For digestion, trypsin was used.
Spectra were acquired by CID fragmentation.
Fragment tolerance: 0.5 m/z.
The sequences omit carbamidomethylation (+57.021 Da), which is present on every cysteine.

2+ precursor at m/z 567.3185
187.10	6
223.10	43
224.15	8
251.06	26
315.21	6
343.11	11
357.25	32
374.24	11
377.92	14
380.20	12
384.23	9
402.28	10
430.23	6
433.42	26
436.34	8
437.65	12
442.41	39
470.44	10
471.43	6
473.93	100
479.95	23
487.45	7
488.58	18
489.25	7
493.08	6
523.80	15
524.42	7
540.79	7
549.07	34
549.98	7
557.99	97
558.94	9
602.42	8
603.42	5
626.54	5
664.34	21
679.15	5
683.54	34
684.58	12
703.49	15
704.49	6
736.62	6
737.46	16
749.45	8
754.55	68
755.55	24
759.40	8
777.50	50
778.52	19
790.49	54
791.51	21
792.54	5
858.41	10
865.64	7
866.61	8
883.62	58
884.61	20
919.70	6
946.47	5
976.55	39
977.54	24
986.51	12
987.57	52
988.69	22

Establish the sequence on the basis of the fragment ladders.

A precursor at m/z 567.3185 with charge 2+ means a neutral mass of 1132.622 Da.

Reading the y ions from the C-terminus, with water plus a proton (19.018) as the start:
y ion 357.25: +338.23 = unidentified residues
y ion 470.44: +113.19 = L/I
y ion 626.54: +156.10 = R
y ion 683.54: +57.00 = G
y ion 754.55: +71.01 = A
y ion 883.62: +129.07 = E
How far from the last y ion to MH+? 250.01 = a mass that would fit H + L/I, or S + Y

We read the b series from the N-terminus, starting from a proton (1.007):
b2 251.06: +250.05 = a mass that would fit H + L/I, or S + Y
b3 380.20: +129.14 = E
b ion 664.34: +284.14 = a mass that would fit F + H, or H + M(+15.99), or K/Q + R
b ion 777.50: +113.16 = L/I
b ion 987.57: +210.07 = a mass that would fit L/I + P
From: last b ion; to: whole peptide (MH+ - H2O); difference: 128.05 = K/Q

These singly charged ions give only part of the sequence: (250.05 Da)EAGRL(210.07 Da)(K/Q). Mass does not tell L from I, so L stands for either.

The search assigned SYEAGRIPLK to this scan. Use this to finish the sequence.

250.05 Da is SY, whose residues add up to 250.095.
210.07 Da is PL, whose residues add up to 210.137.
Calculated mass 1132.624 Da; observed 1132.622 Da.

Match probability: 0.99
Identified fragments: 223.10 a2; 251.06 b2; 357.25 y3; 377.92 y7++; 380.20 b3; 442.41 y8++; 470.44 y4; 523.80 y9++; 557.99 parent-H2O++; 626.54 y5; 664.34 b6; 683.54 y6; 684.58 y6 isotope; 736.62 y7-H2O; 749.45 a7; 754.55 y7; 755.55 y7 isotope; 759.40 b7-H2O; 777.50 b7; 778.52 b7 isotope; 865.64 y8-H2O; 866.61 y8-NH3; 883.62 y8; 884.61 y8 isotope; 987.57 b9; 988.69 b9 isotope